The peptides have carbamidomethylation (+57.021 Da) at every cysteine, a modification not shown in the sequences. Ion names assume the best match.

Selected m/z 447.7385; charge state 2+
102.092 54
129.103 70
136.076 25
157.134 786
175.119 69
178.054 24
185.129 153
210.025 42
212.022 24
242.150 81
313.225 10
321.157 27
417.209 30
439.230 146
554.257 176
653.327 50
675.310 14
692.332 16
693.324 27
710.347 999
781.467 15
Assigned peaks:
y6+: 710.347
a2+: 157.134
y4+: 554.257
b2+: 185.129
y3+: 439.230
b3+: 242.150
y1+: 175.119
y5+: 653.327
y2-NH3+: 321.157
y6-NH3+: 693.324
imm Y: 136.076
y6-H2O+: 692.332
Proposed peptide: AIGVDTYR
Chance of being right: 99%
Modifications: none
Calculated monoisotopic mass: 893.4607 Da
Mass error: +2.0 ppm
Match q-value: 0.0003
Observed mass: 893.462 Da
Stretches of unproven order: A1-I2, T6-Y7

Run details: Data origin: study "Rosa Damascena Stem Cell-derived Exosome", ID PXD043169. Origin (species): Rosa x damascena. Proteomic profiling of exosomes derived from Rosa damascena stem cells. Exosome proteins were separated by SDS-PAGE and the gel was cut into molecular-weight fractions that were digested and analysed by LC-MS/MS. Proteins lysed in SDS buffer by boiling, quantified by BCA, 20 µg separated by 12% SDS-PAGE, gel sliced into molecular-weight fractions, reduced, alkylated, in-gel trypsin digested, peptides extracted; LC-MS/MS on Q Exactive. Experimental condition: material: stem cell-derived exosome; extract: SDS-PAGE in-gel tryptic digest. Proteins were cut into peptides with trypsin. Data were collected on Q Exactive.